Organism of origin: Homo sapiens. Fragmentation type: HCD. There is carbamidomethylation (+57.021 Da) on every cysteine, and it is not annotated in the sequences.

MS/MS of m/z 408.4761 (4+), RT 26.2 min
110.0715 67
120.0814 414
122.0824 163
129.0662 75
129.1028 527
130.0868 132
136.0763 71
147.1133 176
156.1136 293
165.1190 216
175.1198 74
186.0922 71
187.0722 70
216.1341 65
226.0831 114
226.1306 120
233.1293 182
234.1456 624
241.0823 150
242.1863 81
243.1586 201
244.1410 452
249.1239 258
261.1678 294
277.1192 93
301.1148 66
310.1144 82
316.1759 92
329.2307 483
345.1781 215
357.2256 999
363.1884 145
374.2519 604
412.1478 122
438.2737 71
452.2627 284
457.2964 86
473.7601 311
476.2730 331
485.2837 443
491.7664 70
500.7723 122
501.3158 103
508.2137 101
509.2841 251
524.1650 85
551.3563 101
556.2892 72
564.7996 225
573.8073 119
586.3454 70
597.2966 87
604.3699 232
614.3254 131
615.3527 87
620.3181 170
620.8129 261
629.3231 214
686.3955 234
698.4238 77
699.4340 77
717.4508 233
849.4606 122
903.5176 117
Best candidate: RSIQENGELKIESK
Confidence: firm, 99%
Calculated monoisotopic mass: 1629.8686 Da
Matched intensity: 55%
Bonds covered: 11 of 13
Protein match: UDP-glucuronic acid decarboxylase 1 (UXS1, Q8NBZ7)
Residues: 41-54
Neutral mass: 1629.875 Da
Order not shown by the fragments: R1-S2, G7-E8
Ion assignments: y1 (147.11), y2 (234.15), y3 (363.19), y4 (476.27), y5 (604.37), y6 (717.45), y8 (903.52), y8++ (452.26), y9++ (509.28), y10++ (573.81), b2 (244.14), b3 (357.23), b4 (485.28), b5 (614.33), y1-H2O (129.10), y1-NH3 (130.09), y2-H2O (216.13), y3-H2O (345.18), y9-NH3++ (500.77), y10-H2O++ (564.80), y11-NH3++ (629.32), b2-H2O (226.13), b5-NH3 (597.30), a3 (329.23), int. GE (187.07), int. LK (242.19), int. ENG (301.11)